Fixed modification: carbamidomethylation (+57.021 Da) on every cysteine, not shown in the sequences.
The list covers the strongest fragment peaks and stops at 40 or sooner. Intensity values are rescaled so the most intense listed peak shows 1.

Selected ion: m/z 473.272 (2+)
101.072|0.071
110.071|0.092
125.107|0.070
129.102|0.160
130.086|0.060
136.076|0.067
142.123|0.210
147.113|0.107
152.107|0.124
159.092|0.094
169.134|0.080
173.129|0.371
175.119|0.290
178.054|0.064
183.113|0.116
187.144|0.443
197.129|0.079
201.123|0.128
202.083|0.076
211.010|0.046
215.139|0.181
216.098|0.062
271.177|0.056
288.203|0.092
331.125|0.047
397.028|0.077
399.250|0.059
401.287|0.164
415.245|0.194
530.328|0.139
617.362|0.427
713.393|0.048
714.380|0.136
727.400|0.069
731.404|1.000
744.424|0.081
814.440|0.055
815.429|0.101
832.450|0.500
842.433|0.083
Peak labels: 175.119 y1+, 288.203 y2+, 401.287 y3+, 530.328 y4+, 617.362 y5+, 731.404 y6+, 832.450 y7+, 215.139 b2+, 271.177 y2-NH3+, 713.393 y6-H2O+, 714.380 y6-NH3+, 814.440 y7-H2O+, 815.429 y7-NH3+, 197.129 b2-H2O+, 187.144 a2+, 202.083 internal NS, 216.098 internal TN, 331.125 internal NSE
Best match: LTNSEIIR (0.99)
PTMs: none
Formula: C40H72N12O14
Explained intensity: 62%
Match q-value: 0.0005
Observed mass: 944.529 Da
Order not fixed by the main ion series: none

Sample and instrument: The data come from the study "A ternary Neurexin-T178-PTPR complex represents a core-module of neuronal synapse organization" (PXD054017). The study's record names Mus musculus and Rattus norvegicus. Protein cleavage by trypsin.